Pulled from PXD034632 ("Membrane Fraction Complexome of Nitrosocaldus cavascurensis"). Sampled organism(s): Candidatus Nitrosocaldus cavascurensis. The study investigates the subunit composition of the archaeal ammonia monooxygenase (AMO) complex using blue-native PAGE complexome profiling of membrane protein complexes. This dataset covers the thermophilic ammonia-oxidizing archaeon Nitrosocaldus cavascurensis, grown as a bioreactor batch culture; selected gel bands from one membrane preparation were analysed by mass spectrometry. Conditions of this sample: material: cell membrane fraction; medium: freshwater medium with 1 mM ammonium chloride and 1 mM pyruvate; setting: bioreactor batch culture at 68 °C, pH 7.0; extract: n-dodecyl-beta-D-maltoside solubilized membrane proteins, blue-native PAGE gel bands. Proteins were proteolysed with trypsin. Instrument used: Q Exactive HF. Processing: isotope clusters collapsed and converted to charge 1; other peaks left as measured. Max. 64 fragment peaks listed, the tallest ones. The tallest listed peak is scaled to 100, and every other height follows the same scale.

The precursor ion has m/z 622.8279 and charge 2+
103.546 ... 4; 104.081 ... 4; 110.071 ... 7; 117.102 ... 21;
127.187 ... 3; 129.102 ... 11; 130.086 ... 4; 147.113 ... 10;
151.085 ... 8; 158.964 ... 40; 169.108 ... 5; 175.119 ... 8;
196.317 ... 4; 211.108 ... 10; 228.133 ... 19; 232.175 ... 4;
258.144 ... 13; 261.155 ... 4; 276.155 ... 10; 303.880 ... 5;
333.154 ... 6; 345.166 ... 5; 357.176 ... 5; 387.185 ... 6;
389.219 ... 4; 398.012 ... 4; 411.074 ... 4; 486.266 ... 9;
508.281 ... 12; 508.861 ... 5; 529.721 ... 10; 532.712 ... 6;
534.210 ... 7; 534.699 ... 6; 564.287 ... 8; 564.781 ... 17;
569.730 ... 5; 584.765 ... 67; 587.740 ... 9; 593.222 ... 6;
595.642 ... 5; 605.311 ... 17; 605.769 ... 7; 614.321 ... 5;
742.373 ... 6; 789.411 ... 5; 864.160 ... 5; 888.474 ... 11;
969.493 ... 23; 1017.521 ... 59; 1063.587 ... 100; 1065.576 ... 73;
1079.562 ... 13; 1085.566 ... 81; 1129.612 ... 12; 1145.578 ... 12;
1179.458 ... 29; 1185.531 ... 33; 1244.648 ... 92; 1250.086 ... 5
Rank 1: VQEVERVEEK (confidence 99%)
Modifications: none
Explained intensity: 32%
Cleavages seen: 6 of 9
Precursor neutral mass: 1243.641 Da
Fragment matches:
129.102  y1-H2O
130.086  y1-NH3
147.113  y1
211.108  b2-NH3
228.133  b2
258.144  y2-H2O
276.155  y2
357.176  b3
387.185  y3-H2O
564.287  y9-H2O 2+
564.781  y9-NH3 2+
789.411  y6
888.474  y7
969.493  b8
1017.521  y8
1145.578  y9
1244.648  precursor